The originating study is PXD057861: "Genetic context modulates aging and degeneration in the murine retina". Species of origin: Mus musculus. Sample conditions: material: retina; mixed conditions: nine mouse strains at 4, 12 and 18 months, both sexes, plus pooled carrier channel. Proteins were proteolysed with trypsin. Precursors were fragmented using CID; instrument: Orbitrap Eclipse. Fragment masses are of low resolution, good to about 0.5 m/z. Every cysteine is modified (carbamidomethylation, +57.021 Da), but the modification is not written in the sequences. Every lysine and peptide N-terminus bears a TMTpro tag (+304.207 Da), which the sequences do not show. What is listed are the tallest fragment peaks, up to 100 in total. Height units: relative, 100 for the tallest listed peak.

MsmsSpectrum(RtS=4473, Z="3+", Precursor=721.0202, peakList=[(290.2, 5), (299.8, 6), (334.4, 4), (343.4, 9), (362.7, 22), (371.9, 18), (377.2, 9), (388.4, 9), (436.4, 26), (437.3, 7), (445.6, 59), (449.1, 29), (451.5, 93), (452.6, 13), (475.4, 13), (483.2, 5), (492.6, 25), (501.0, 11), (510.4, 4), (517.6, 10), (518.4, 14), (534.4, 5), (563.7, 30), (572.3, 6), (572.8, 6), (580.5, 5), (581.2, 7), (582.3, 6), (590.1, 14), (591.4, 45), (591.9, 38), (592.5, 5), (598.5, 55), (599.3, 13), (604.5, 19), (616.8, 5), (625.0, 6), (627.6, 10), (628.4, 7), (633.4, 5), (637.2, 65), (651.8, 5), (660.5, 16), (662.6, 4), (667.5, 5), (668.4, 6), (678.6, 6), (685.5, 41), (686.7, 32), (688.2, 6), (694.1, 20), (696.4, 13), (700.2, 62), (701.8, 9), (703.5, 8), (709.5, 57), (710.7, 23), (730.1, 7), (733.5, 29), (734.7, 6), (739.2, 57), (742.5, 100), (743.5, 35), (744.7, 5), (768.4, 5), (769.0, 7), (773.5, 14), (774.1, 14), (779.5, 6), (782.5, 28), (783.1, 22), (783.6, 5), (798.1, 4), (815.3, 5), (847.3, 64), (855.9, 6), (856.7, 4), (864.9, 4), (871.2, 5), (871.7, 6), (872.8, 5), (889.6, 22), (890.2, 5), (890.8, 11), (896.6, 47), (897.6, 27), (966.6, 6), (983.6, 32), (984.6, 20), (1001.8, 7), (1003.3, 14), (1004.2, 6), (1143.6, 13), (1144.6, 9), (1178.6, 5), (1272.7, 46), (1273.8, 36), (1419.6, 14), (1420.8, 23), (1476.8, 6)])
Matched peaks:
* 451.5 = y1
* 598.5 = y2
* 299.8 = y2++
* 685.5 = y3
* 343.4 = y3++
* 742.5 = y4
* 371.9 = y4++
* 889.6 = y5
* 445.6 = y5++
* 1178.6 = y7
* 590.1 = y7++
* 633.4 = y8++
* 779.5 = y10++
* 475.4 = b2
* 604.5 = b3
* 733.5 = b4
* 896.6 = b5
* 983.6 = b6
* 492.6 = b6++
* 1143.6 = b7
* 572.3 = b7++
* 1272.7 = b8
* 637.2 = b8++
* 1419.6 = b9
* 1476.8 = b10
* 739.2 = b10++
* 782.5 = b11++
* 855.9 = b12++
* 580.5 = y2-H2O
* 667.5 = y3-H2O
* 668.4 = y3-NH3
* 871.7 = y5-H2O
* 501.0 = y6-H2O++
* 730.1 = b10-H2O++
* 773.5 = b11-H2O++
* 847.3 = b12-H2O++
* 452.6 = y1 13C
* 599.3 = y2 13C
* 734.7 = b4 13C
* 743.5 = y4 13C
* 897.6 = b5 13C
* 984.6 = b6 13C
* 1144.6 = b7 13C
* 1273.8 = b8 13C
Sequence: AVEEYSCEFGSM[Oxidation]K
Confidence: almost certain, 99%
Mods: oxidation on M12; Formula: C81[13C]14H147N17[15N]4O31S2; Monoisotopic mass: 2160.0364 Da; Precursor error: +1.1 ppm; Matched intensity: 60%; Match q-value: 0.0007; Peptide ends: one end was not made by the enzyme